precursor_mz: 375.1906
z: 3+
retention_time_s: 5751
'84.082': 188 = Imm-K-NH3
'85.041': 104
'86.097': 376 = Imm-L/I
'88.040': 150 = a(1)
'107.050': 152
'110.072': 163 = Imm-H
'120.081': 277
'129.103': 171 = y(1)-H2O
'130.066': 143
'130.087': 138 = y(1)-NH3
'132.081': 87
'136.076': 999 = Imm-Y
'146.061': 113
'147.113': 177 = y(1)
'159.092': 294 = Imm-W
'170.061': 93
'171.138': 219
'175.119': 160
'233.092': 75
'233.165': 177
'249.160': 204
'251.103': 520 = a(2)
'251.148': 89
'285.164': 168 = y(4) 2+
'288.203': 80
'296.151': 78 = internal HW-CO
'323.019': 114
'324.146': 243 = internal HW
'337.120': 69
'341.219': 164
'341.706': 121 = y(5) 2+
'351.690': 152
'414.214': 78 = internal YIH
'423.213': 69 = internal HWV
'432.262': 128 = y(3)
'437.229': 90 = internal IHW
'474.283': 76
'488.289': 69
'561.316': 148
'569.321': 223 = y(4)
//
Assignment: DYYIHWVK (possible, 50%); else DYYLHWVK (possible, 50%)
The I/L forms fit the peaks equally well.
Observed mass: 1122.550 Da

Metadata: Enzyme used for proteolysis: trypsin. Spectra were recorded on Q Exactive HF using HCD fragmentation.